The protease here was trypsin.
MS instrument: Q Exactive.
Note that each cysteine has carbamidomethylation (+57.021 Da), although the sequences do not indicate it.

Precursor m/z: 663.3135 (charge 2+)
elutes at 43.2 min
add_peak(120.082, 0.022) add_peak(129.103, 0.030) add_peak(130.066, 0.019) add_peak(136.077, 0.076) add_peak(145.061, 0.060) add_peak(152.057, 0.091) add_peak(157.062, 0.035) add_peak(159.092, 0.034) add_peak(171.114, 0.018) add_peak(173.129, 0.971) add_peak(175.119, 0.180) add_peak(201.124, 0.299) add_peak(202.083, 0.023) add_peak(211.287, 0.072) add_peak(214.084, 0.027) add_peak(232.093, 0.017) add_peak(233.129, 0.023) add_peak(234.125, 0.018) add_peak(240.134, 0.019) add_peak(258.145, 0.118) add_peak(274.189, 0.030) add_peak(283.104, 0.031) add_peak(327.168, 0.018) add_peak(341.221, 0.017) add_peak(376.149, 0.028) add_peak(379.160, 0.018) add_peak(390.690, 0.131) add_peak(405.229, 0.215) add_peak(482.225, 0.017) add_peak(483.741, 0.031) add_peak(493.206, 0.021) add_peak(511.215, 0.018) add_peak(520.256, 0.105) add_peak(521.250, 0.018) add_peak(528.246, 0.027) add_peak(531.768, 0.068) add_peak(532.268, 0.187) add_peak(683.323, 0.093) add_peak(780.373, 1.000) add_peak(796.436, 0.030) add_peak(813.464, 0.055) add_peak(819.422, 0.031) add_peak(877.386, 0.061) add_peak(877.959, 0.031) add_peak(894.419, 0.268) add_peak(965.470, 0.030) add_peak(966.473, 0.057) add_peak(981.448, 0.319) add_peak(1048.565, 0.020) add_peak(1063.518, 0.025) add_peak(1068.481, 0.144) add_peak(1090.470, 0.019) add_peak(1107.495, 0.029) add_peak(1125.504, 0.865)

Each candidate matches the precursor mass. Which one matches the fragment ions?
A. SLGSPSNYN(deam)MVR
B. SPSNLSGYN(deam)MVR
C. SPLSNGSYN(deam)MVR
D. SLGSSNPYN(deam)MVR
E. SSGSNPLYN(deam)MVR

D = SLGSSNPYN(deam)MVR.

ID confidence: very strong, 99%
Peaks accounted for: [(136.077, "immonium Y"), (145.061, "GS internal"), (171.114, "LG internal"), (173.129, "a2"), (175.119, "y1"), (201.124, "b2"), (202.083, "SN internal"), (214.084, "GSS-H2O internal"), (232.093, "GSS internal"), (240.134, "b3-H2O"), (258.145, "b3"), (274.189, "y2"), (327.168, "b4-H2O"), (376.149, "PYN(deam) internal"), (390.690, "y6++"), (405.229, "y3"), (482.225, "y8-H2O++"), (520.256, "y4"), (528.246, "b6-H2O"), (683.323, "y5"), (780.373, "y6"), (877.386, "y7-NH3"), (894.419, "y7"), (981.448, "y8"), (1068.481, "y9"), (1107.495, "y10-H2O"), (1125.504, "y10")]